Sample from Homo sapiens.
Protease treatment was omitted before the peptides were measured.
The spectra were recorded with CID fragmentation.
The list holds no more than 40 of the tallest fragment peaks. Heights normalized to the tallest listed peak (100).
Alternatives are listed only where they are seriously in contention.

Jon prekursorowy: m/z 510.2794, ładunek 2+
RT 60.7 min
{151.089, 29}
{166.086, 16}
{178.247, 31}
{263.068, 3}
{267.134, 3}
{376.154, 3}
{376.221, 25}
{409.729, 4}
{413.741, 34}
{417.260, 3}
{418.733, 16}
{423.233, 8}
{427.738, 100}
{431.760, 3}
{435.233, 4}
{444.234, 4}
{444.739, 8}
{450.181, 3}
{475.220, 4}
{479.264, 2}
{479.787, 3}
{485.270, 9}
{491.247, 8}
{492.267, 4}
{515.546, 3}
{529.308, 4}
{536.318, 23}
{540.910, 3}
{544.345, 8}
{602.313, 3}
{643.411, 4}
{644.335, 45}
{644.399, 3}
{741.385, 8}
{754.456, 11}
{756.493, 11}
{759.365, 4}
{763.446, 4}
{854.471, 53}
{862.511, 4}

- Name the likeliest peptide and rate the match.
  TTRGLDPLF
Assignment confidence: high

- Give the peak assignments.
  - b8 2+, 427.738
- b8, 854.471
- b6, 644.335
- y3, 376.221
- b8-H2O 2+, 418.733
- y1, 166.086
- b7, 741.385
- y4, 491.247
- b5, 529.308